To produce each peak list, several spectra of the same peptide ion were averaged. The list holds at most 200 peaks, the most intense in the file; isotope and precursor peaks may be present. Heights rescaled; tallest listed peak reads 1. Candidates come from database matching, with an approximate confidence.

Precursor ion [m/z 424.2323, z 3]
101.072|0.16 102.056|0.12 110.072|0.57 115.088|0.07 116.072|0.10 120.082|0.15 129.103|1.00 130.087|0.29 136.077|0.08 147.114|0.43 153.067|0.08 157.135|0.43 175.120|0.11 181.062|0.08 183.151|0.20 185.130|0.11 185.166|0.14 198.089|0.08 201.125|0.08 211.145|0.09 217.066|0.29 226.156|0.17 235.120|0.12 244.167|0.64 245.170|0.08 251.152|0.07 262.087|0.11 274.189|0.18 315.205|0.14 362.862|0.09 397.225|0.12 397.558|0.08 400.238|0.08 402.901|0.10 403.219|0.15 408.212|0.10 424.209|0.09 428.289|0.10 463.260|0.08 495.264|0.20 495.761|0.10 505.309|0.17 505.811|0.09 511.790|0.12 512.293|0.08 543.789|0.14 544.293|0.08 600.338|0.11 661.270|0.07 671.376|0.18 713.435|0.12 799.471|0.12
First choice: M(+15.99)NPLKAGDIAPK
How sure: 0.99
Modifications: oxidation on M1; Molecular formula: C55H95N15O17S; Backbone bonds with an ion: 6 of 11; Protein: Peroxiredoxin Bcp (bcp, P0AE52); Residues: 1-12
Fragment ions: 129.103 y1-H2O, 130.087 y1-NH3, 147.114 y1, 198.089 b2-CH4SO, 226.156 y2-H2O, 244.167 y2, 245.170 y2 isotope, 262.087 b2, 315.205 y3, 400.238 y8 2+, 402.901 precursor-CH4SO 3+, 428.289 y4, 505.309 y10 2+, 505.811 y10 2+ isotope, 799.471 y8

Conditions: The sample was obtained from Escherichia coli. Ion dissociation was performed by HCD.